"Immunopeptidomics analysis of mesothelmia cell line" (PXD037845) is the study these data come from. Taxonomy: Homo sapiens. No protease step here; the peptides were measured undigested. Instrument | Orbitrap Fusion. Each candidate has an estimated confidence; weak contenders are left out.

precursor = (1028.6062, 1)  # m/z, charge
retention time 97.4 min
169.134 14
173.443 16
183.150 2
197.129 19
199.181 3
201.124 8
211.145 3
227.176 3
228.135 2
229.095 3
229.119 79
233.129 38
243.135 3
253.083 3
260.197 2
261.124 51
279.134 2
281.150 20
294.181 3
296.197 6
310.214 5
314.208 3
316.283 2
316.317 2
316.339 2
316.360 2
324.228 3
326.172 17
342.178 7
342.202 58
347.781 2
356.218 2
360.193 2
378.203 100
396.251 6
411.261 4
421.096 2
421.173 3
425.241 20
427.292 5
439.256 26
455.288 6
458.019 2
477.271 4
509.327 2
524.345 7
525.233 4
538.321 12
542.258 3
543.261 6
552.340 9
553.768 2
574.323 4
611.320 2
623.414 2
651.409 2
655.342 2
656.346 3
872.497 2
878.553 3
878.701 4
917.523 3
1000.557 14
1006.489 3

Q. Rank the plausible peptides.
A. VEILPVPYV - 0.99

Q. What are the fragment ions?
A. 281.150 -> y2, 378.203 -> y3, 477.271 -> y4, 574.323 -> y5, 229.119 -> b2, 342.202 -> b3, 455.288 -> b4, 552.340 -> b5, 651.409 -> b6, 360.193 -> y3-H2O, 201.124 -> a2, 314.208 -> a3, 427.292 -> a4, 524.345 -> a5, 623.414 -> a6, 169.134 -> int. PV-CO, 183.150 -> int. LP-CO, 197.129 -> int. PV, 199.181 -> int. IL-CO, 211.145 -> int. LP, 227.176 -> int. IL, 233.129 -> int. PY-CO, 243.135 -> int. EI, 261.124 -> int. PY, 294.181 -> int. PVP, 310.214 -> int. LPV, 324.228 -> int. ILP, 356.218 -> int. EIL